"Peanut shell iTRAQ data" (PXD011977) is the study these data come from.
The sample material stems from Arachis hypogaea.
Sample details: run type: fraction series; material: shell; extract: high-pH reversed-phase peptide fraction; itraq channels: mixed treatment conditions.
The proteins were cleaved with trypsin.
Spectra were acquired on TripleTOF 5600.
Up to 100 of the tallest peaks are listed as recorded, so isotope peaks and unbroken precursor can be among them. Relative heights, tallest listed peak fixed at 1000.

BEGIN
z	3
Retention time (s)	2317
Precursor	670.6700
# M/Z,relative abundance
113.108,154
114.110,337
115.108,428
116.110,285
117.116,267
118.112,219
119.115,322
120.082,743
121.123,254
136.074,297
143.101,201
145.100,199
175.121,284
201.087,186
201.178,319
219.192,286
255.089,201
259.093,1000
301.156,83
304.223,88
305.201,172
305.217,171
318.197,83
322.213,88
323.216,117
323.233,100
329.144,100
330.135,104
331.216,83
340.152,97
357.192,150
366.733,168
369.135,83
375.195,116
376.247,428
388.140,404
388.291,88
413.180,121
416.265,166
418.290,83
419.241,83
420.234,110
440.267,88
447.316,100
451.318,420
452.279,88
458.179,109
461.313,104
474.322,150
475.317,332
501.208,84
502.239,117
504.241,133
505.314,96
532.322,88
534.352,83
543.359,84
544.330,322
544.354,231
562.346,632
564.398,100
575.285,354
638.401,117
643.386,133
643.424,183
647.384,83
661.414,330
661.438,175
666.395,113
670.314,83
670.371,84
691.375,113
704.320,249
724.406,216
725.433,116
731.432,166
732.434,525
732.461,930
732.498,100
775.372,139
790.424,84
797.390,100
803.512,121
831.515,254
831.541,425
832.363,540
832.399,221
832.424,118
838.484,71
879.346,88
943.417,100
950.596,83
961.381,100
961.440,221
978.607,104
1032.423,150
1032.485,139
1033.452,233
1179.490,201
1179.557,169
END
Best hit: (+304.21)-AVSVAVFAEGAEAEEAR
Estimated confidence: very high
Runners-up: n/a
Calculated monoisotopic mass: 2009.0372 Da; Precursor error: -24.4 ppm; Matched intensity: 41%; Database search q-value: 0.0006; Order not shown by the fragments: E15-A16
Assignments: 113.108 is reporter; 114.110 is reporter; 115.108 is reporter; 116.110 is reporter; 117.116 is reporter; 118.112 is reporter; 119.115 is reporter; 121.123 is reporter; 175.121 is y1+; 329.144 is internal AEGA; 357.192 is y3-H2O+; 375.195 is y3+; 376.247 is b1+; 447.316 is a2+; 475.317 is b2+; 504.241 is y4+; 534.352 is a3+; 544.330 is b3-H2O+; 562.346 is b3+; 575.285 is y5+; 661.414 is b4+; 704.320 is y6+; 732.461 is b5+; 775.372 is y7+; 831.515 is b6+; 832.363 is y8+; 943.417 is y9-H2O+; 950.596 is a7+; 961.440 is y9+; 978.607 is b7+